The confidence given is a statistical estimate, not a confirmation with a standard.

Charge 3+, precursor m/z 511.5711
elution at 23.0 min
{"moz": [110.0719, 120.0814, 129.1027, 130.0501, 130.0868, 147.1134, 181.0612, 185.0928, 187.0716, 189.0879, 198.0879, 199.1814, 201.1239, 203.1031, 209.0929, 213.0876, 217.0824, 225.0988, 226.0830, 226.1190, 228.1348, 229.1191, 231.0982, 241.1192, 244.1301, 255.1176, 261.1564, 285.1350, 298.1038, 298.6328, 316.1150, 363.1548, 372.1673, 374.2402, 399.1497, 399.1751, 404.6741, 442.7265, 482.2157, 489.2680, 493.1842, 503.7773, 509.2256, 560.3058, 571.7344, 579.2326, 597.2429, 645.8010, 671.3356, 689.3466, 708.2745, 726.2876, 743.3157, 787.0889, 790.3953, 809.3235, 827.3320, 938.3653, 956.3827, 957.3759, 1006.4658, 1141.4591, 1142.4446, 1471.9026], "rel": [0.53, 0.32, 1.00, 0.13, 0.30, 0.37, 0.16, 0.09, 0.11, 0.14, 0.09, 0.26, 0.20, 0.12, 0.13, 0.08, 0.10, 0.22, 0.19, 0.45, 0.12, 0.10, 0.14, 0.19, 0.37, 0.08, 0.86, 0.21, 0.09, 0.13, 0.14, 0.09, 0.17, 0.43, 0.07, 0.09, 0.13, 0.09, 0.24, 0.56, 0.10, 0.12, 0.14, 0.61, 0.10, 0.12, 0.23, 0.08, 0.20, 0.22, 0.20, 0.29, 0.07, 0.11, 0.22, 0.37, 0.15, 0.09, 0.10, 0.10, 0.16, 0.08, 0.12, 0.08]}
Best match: QNFHSETEADINK
Confidence in the match: firm
Modified residues: none; Calculated monoisotopic mass: 1531.6903 Da; Precursor error: +0.8 ppm; Intensity explained: 74%; Bonds covered: 9 of 12; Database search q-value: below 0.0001; Order taken from the database: Q1-N2, F3-H4, S5-E6
Fragment annotation: 147.1134 y1; 261.1564 y2; 374.2402 y3; 489.2680 y4; 560.3058 y5; 689.3466 y6; 790.3953 y7; 1006.4658 y9; 645.8010 y11++; 743.3157 b6; 129.1027 y1-H2O; 130.0868 y1-NH3; 244.1301 y2-NH3; 671.3356 y6-H2O; 225.0988 b2-H2O; 226.0830 b2-NH3; 372.1673 b3-H2O; 509.2256 b4-H2O; 255.1176 b4-H2O++; 597.2429 b5-NH3; 298.6328 b5-H2O++; 726.2876 b6-NH3; 363.1548 b6-H2O++; 827.3320 b7-NH3; 956.3827 b8-NH3; 1141.4591 b10-H2O; 1142.4446 b10-NH3; 187.0716 internal AD; 189.0879 internal SE-CO; 201.1239 internal DI-CO; 203.1031 internal ET-CO; 213.0876 internal ET-H2O; 217.0824 internal SE; 228.1348 internal IN; 229.1191 internal DI; 231.0982 internal ET; 285.1350 internal FH; 298.1038 internal EAD-H2O; 316.1150 internal EAD; 399.1751 internal NFH; 110.0719 imm H; 120.0814 imm F

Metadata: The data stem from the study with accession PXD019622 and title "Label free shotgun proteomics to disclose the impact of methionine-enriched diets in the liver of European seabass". Biological source: Dicentrarchus labrax. The sample: material: liver; time: 85 days of feeding. Enzymatic digestion was performed using trypsin. Which instrument? Q Exactive.